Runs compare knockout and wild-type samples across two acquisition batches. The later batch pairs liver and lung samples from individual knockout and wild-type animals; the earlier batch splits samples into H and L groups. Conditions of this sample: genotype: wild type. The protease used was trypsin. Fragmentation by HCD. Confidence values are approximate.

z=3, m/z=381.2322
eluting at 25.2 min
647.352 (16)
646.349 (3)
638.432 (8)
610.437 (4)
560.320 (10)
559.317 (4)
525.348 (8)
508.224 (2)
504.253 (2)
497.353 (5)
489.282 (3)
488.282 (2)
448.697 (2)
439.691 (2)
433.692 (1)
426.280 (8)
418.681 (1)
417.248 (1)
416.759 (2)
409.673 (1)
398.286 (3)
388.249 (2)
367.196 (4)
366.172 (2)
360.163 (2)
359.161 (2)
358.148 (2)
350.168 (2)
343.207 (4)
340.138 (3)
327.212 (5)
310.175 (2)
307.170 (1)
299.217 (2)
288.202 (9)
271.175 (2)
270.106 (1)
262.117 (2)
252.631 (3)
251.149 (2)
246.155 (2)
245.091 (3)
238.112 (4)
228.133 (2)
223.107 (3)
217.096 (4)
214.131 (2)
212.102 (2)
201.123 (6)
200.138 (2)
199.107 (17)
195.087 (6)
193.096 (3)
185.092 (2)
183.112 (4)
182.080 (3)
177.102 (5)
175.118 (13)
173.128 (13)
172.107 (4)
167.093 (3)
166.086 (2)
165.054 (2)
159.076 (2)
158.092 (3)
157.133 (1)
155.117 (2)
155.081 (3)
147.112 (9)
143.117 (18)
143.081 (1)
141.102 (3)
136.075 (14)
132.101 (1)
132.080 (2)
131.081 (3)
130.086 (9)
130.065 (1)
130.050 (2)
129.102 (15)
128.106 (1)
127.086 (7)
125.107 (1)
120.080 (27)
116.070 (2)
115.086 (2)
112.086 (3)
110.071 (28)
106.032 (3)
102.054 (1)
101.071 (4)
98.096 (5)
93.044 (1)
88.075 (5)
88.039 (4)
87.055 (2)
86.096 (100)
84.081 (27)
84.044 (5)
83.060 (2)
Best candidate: [+57.0215]-RIVVLHGYK
Confidence: leaning
Observed mass: 1140.675 Da
Peaks accounted for:
- 84.08: imm. K-NH3
- 86.10: imm. L/I
- 110.07: imm. H
- 112.09: imm. R-NH3
- 129.10: y(1)-H2O
- 130.09: y(1)-NH3
- 136.08: imm. Y
- 147.11: y(1)
- 214.13: b(1)
- 252.63: y(4)++
- 299.22: a(2)
- 310.18: y(2)
- 327.21: b(2)
- 350.17: y(3)-NH3
- 358.15: HGY internal
- 367.20: y(3)
- 388.25: b(6)++
- 398.29: a(3)
- 416.76: b(7)++
- 426.28: b(3)
- 489.28: b(8)-H2O++
- 497.35: a(4)
- 504.25: y(4)
- 525.35: b(4)
- 610.44: a(5)
- 638.43: b(5)